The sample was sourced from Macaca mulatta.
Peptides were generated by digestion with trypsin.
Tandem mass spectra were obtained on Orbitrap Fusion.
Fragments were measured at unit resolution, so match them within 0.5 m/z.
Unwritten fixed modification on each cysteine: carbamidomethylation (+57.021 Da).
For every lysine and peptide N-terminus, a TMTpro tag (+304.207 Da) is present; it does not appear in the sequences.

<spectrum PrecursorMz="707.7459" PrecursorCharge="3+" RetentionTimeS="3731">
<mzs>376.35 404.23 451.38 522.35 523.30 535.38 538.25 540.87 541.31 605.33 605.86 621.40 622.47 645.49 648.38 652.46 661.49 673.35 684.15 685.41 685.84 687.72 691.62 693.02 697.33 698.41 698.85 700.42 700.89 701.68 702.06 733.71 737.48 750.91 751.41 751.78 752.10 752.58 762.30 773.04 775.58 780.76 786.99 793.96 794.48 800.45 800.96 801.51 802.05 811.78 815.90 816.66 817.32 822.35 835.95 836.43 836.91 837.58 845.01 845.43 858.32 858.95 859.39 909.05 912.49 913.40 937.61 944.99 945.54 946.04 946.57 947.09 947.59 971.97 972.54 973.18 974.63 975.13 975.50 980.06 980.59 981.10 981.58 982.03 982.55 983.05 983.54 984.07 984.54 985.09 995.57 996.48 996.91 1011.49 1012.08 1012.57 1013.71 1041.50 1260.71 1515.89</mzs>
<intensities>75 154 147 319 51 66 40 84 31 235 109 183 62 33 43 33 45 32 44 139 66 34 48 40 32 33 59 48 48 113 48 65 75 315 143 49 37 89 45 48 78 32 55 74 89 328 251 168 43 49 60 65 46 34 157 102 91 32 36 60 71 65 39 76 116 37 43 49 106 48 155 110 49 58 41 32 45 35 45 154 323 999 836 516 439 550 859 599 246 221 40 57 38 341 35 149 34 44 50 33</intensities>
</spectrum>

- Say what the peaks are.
  y1+ (451.38), y2+ (522.35), y3+ (621.40), y5+ (912.49), y6+ (1041.50), y7++ (737.48), y8++ (793.96), b2+ (535.38), b3+ (648.38), b4++ (540.87), b5++ (605.33), b6++ (685.41), b7++ (750.91), b8++ (800.45), b9++ (835.95), y2+ iso1 (523.30), y3+ iso1 (622.47), y5+ iso1 (913.40)

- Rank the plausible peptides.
  TELKECMVAK
P(correct): 0.99
Lower-ranked matches: -